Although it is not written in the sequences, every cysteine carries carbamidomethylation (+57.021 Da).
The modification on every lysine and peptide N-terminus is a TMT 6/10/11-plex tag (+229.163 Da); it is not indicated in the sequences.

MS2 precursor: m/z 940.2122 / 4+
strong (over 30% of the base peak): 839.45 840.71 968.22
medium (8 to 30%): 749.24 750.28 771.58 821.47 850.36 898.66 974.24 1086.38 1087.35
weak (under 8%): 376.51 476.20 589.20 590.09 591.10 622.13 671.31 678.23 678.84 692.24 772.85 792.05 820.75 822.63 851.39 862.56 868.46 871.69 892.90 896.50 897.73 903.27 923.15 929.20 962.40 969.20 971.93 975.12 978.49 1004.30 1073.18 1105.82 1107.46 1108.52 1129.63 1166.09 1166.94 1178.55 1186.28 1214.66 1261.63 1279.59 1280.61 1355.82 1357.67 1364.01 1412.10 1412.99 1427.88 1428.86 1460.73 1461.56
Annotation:
476.20,y4
671.31,b5
692.24,y6
749.24,y7
750.28,y7 isotope
821.47,b7-H2O
822.63,b7-H2O isotope
839.45,b7
850.36,y8
851.39,y8 isotope
978.49,y9
1107.46,y10
1166.09,y21 2+
1178.55,y11
1279.59,y12
1427.88,b13
1428.86,b13 isotope
Assignment: IAAEGPAPPPPAEPPCLGELWVTAEQTGTDDDAR
Confidence in the match: high, 90%
Modifications: only the fixed ones
Chemical formula: C161[13C]4H254N41[15N]O56S
Share of listed intensity explained: 35%
Bond coverage: 11 of 33
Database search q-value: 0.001
From protein: tRNA (Guanine-N(7)-)-methyltransferase subunit TRM82 (PAPYR_9392, A0ABQ8U8L1)
Protein positions: 478-511

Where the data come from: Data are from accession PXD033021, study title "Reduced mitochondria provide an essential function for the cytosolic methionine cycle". The sample was obtained from Paratrimastix pyriformis. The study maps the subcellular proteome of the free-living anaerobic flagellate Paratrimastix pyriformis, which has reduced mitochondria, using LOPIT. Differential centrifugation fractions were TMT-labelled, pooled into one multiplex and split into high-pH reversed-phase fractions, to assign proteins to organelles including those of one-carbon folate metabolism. The protease here was trypsin. The spectra come from Orbitrap Fusion, and fragmentation was by CID. Fragments were measured at unit resolution, so match them within 0.5 m/z.